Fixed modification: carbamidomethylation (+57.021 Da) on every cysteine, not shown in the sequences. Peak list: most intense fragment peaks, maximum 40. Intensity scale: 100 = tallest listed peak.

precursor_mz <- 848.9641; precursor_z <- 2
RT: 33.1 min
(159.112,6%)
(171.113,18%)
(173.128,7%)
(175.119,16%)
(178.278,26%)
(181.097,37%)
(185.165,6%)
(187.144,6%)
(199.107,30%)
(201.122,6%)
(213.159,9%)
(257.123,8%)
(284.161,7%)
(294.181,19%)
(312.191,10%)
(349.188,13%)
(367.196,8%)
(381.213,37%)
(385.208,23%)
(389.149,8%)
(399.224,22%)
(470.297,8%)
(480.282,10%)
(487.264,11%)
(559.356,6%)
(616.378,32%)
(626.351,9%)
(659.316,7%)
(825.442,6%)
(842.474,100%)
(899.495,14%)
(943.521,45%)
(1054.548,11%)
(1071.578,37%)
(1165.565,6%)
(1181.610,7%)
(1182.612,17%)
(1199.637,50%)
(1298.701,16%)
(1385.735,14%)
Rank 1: PTLSVQQTPEGSLLAR
Conf.: 99%
Mods: none
Chemical formula: C73H125N21O25
Theoretical neutral mass: 1695.9155 Da
Precursor mass error: -1.1 ppm
Matched intensity: 77%
From protein: Receptor-type tyrosine-protein phosphatase S (PTPRS, Q13332)
Protein positions: 836-851
Organism: Homo sapiens
Neutral mass: 1695.914 Da
Order not fixed by the main ion series: P1-T2, P9-E10, S12-A15
Marked peaks:
- a2, 171.113
- internal LS-CO, 173.128
- y1, 175.119
- b2-H2O, 181.097
- b2, 199.107
- internal LS, 201.122
- internal QQ, 257.123
- b3-H2O, 294.181
- b3, 312.191
- b4-H2O, 381.213
- b4, 399.224
- b5-H2O, 480.282
- y5, 559.356
- y6, 616.378
- b6, 626.351
- y8-NH3, 825.442
- y8, 842.474
- y9, 943.521
- y10-NH3, 1054.548
- y10, 1071.578
- y11-NH3, 1182.612
- y11, 1199.637
- y12, 1298.701
- y13, 1385.735

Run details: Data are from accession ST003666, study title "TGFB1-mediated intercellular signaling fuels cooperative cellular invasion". organism=Homo sapiens. Recorded for this sample: material: conditioned medium; strain: leader subpopulation. Peptides were produced with trypsin as the protease. Setup: Thermo Orbitrap Fusion Lumos Tribrid, HCD.